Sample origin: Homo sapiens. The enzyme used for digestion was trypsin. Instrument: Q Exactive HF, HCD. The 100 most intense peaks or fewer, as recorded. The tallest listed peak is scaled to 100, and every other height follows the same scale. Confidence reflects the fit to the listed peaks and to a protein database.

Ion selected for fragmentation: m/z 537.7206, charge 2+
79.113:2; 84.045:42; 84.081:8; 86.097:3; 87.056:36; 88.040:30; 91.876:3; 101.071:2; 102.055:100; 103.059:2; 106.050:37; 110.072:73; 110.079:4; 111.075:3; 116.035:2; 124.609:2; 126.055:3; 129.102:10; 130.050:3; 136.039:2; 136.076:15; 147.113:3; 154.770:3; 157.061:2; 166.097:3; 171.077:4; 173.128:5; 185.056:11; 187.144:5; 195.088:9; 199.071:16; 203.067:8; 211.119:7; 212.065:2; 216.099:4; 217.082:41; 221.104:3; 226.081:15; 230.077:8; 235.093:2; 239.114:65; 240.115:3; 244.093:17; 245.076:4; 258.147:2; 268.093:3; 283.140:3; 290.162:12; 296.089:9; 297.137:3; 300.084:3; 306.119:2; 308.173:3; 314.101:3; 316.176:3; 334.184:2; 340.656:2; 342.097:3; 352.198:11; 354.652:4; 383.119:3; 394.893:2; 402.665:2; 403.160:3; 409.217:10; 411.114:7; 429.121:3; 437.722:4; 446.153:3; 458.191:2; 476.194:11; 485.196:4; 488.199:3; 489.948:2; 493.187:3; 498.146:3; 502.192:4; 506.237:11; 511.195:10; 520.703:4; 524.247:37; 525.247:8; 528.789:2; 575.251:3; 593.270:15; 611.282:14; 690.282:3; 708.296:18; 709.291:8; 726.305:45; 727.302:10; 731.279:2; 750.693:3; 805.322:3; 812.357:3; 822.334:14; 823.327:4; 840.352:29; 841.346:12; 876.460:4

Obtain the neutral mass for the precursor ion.
1073.427 Da [(m/z − 1.00728) × 2].

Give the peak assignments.
y1 +S 106.050
y2 +E 235.093
b2 +HT 239.114
b3 +L 352.198
b4 +G 409.217
b5 +D 524.247
b6 +S 611.282
b7 +D 726.305
b8 +N 840.352
b9++ +E 485.196
y1-H2O 88.040
y2-H2O 217.082
y4-H2O 446.153
b2-H2O 221.104
b3-H2O 334.184
b5-H2O 506.237
b6-H2O 593.270
b6-H2O++ 297.137
b7-H2O 708.296
b7-H2O++ 354.652
b8-H2O 822.334
b8-NH3 823.327
b9-H2O++ 476.194
a2 211.119
a8 812.357
DS-H2O internal 185.056
DS internal 203.067
NE-CO internal 216.099
NE-H2O internal 226.081
DN internal 230.077
NE internal 244.093
imm(E-H2O) 84.045
imm(L/I) 86.097
imm(N) 87.056
imm(E) 102.055
imm(H) 110.072
imm(E) isotope 103.059
imm(H) isotope 111.075
b2 isotope 240.115
b5 isotope 525.247
b7 isotope 727.302

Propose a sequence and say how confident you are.
HTLGDSDNES
Posterior probability: 0.99
Could also be: none found